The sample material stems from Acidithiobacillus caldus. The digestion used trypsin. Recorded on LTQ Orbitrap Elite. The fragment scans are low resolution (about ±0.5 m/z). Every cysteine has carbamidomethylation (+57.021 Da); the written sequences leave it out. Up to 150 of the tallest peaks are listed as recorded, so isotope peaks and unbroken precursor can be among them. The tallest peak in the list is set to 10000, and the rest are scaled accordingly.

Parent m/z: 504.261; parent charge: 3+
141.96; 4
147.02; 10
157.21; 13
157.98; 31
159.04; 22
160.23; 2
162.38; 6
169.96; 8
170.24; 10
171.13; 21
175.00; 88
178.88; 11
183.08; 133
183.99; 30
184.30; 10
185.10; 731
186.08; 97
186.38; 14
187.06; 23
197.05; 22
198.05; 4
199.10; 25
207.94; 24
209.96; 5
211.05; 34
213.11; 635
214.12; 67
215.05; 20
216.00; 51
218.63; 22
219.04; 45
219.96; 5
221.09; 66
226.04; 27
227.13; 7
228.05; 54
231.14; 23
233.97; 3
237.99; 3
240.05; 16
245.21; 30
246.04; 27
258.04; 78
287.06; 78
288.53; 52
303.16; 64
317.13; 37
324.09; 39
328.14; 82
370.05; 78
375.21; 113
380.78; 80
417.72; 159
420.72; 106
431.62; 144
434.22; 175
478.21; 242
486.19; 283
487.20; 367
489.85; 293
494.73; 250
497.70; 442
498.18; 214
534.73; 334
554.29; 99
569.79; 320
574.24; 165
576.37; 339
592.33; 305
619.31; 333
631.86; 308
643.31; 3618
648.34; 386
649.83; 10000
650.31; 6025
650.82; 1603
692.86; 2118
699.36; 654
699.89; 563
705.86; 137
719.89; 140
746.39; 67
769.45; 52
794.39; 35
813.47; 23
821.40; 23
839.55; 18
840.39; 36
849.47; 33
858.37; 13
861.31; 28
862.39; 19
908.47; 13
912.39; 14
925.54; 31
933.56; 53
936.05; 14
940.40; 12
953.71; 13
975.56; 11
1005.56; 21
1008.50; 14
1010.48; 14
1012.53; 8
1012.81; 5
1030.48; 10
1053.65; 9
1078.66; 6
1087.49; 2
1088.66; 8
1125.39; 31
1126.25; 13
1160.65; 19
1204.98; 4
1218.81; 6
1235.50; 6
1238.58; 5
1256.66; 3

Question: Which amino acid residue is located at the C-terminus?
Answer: Arginine, symbol R.

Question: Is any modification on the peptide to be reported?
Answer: No, none to report.

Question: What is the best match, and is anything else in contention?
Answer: IVDDLDAAMAHIAR (99%)

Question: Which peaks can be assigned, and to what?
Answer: y10²⁺ = 534.73, y11²⁺ = 592.33, y12²⁺ = 649.83, y13²⁺ = 699.36, b2 = 213.11, a2 = 185.10, a6 = 643.31

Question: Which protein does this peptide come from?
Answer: Gamma-glutamyl phosphate reductase (proA, A0A1E7YMQ7), residues 325 to 338; number of other genes with the same peptide: 1.

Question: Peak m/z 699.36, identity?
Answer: m/z 699.36 is y13²⁺: the last 13 residues (VDDLDAAMAHIAR), charge 2+.